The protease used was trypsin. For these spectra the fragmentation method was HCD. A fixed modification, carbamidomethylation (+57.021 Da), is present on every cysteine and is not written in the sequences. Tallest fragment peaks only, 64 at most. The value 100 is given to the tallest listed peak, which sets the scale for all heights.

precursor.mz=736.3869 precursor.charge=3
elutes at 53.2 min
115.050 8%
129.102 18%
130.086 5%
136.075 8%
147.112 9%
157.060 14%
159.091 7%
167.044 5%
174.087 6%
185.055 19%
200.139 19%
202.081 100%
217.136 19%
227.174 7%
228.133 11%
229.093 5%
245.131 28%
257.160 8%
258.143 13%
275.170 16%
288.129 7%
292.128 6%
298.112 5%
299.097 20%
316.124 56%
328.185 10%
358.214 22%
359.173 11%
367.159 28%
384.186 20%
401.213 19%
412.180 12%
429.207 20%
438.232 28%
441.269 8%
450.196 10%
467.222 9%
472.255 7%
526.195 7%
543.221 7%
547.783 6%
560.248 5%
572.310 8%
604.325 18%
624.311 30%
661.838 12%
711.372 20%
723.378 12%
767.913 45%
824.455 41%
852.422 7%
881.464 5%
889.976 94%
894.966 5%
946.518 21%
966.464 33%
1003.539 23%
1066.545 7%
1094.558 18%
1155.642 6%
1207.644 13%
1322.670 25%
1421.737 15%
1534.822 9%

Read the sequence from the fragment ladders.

The precursor has m/z 736.3869 and charge 3+, which gives a neutral mass of 2206.139 Da.

From the C-terminus, the y series, with water plus one proton (19.018) as its origin:
y1 147.112: +128.094 = K
y2 275.170: +128.058 = Q
y3 438.232: +163.062 = Y
y4 624.311: +186.079 = W
y5 723.378: +99.067 = V
y6 852.422: +129.044 = E
y7 966.464: +114.042 = N
y8 1094.558: +128.094 = K
y9 1207.644: +113.086 = L/I
y10 1322.670: +115.026 = D
y11 1421.737: +99.067 = V
y12 1534.822: +113.085 = L/I
Interval from the last y ion to the full peptide (MH+): 672.32 = a gap of unknown composition

With a proton (1.007) as the starting point, the b ladder from the N-terminus reads:
b2 202.081: +201.074 = a gap that could be N + S
b3 316.124: +114.043 = N
b4 429.207: +113.083 = L/I
b5 560.248: +131.041 = M

b 560.248 plus y 1534.822 differs from the neutral mass plus two protons by 113.08 = L/I

What the steps support is <gap 201.074>NLMLLVDLKNEVWYQK; they leave the rest open. Read L as L or I.

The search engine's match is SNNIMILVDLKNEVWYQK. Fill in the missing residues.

SN accounts for the 201.074 gap (calc. 201.075).
Its calculated mass is 2206.146 Da, and the precursor gives 2206.139.

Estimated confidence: 0.99
Fragment assignments:
mz,ion
129.102,y1-H2O
130.086,y1-NH3
136.075,Imm-Y
147.112,y1
159.091,Imm-W
174.087,a2
185.055,b2-NH3
200.139,int. NI-CO
202.081,b2
217.136,int. IM-CO
227.174,int. IL
228.133,int. NI
229.093,int. NN
245.131,int. IM
257.160,y2-H2O
258.143,y2-NH3
275.170,y2
288.129,a3
292.128,int. YQ
298.112,b3-H2O
299.097,b3-NH3
316.124,b3
328.185,int. LVD
358.214,int. IMI
359.173,int. NIM
401.213,a4
412.180,b4-NH3
429.207,b4
438.232,y3
441.269,int. ILVD
472.255,int. NIMI
543.221,b5-NH3
547.783,y8++
560.248,b5
604.325,y9++
624.311,y4
661.838,y10++
711.372,y11++
723.378,y5
767.913,y12++
824.455,y13++
852.422,y6
881.464,y14-NH3++
889.976,y14++
946.518,y15++
966.464,y7
1003.539,y16++
1094.558,y8
1207.644,y9
1322.670,y10
1421.737,y11
1534.822,y12